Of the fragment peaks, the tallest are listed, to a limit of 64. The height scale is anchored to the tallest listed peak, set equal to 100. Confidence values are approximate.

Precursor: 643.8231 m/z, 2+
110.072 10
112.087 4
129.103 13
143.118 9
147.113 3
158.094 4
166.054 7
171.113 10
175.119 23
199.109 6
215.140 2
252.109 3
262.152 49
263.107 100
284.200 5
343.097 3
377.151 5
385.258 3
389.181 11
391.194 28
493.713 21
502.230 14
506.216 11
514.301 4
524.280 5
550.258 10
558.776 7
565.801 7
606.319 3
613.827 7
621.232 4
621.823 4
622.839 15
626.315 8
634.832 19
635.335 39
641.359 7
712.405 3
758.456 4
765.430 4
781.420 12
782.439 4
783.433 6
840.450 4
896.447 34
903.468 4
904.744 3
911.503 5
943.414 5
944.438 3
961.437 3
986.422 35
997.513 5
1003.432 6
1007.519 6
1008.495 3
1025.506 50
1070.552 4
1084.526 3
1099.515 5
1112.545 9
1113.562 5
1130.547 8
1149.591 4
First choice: GILPERDDESR
Match confidence: near certain
Calculated monoisotopic mass: 1285.6262 Da; Mass error: +4.2 ppm; Matched intensity: 48%; Bonds covered: 7 of 10; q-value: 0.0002; Protein match: Tetratricopeptide repeat-containing protein (SAMN02745219_00746, A0A1M6CSI7); Position in protein: 569-579; Neutral mass: 1285.632 Da; Order not shown by the fragments: G1-I2, P4-E5, R6-D7
Interpreted peaks:
112.087,imm. R-NH3
143.118,a2
158.094,y1-NH3
171.113,b2
175.119,y1
262.152,y2
284.200,b3
389.181,y6++
391.194,y3
493.713,y8-NH3++
502.230,y8++
506.216,y4
550.258,y9-NH3++
558.776,y9++
781.420,b7
896.447,b8
986.422,y8-NH3
1003.432,y8
1025.506,b9
1099.515,y9-NH3

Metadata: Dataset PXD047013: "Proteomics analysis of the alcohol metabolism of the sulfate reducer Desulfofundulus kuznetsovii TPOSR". Sample: Desulfofundulus sp. TPOSR. Sample conditions: strain: TPOSR (DSM 110707); genome: GCF_011393055.1; material: cells; treatment: lactate (20 mM) as electron donor; time: mid-exponential phase. Cleaved with trypsin. Peptides were fragmented with HCD and the spectra were recorded on Orbitrap Exploris 480.